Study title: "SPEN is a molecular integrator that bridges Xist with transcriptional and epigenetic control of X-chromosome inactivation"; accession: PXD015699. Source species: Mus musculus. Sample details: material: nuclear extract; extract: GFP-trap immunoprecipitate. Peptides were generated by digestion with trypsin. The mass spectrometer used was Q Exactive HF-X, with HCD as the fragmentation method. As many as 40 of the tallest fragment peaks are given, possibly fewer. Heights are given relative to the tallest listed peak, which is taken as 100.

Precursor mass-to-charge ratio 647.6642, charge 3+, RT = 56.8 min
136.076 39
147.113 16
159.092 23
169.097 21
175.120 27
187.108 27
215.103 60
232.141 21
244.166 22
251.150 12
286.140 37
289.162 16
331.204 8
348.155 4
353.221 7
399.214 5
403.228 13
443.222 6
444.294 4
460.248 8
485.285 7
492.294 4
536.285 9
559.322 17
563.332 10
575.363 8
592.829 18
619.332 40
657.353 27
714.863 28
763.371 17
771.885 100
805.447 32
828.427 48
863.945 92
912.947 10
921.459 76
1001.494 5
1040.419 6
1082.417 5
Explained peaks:
ion	m/z
y1	175.12
a2	187.11
b2	215.10
b3	286.14
y2	289.16
y8^2+	536.29
y9^2+	592.83
y10^2+	657.35
y11^2+	714.86
y12-17^2+	763.37
y12^2+	771.89
y13^2+	828.43
y14^2+	863.95
y15-17^2+	912.95
y15^2+	921.46
Best match: VDALNDEIRQLQQENR
Confidence: very strong
Modifications: none
Calculated monoisotopic mass: 1939.9712 Da
Matched intensity: 63%
From protein: Structural maintenance of chromosomes protein 3 (Smc3, Q9CW03)
Location: 797-812
Species: Mus musculus
Measured neutral mass: 1939.971 Da